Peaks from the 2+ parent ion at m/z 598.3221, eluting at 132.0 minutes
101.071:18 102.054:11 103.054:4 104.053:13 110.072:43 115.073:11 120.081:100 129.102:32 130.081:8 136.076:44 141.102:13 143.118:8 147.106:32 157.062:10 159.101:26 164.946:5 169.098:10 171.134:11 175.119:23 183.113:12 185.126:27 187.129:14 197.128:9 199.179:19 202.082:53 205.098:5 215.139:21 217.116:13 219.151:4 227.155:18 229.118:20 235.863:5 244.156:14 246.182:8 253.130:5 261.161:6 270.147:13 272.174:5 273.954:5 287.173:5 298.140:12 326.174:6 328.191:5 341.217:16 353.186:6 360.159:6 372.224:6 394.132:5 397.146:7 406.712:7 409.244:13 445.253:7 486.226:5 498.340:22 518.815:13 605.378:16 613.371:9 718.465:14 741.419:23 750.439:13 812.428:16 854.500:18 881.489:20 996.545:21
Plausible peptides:
1. SNIMDILYVK: firm
Modified residues: none; Elemental formula: C54H90N12O16S; Share of listed intensity explained: 22%; Protein match: Metal transporter (CNNM4, A0A8V0ZES4); Neutral mass: 1194.630 Da; Stretches of unproven order: S1-N2, D5-L7, V9-K10
Assigned peaks: 104.053: immonium M, 129.102: y1-H2O+, 136.076: immonium Y, 202.082: b2+, 246.182: y2+, 287.173: a3+, 298.140: b3-NH3+, 409.244: y3+, 750.439: y6+, 881.489: y7+

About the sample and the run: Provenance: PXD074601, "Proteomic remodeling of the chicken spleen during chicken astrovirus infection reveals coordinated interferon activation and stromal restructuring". Species sampled: Gallus gallus. Sample conditions: strain: specific-pathogen-free White Leghorn; material: spleen; time: 4 days post-infection. Protease used: trypsin. The peptides were measured on Q Exactive.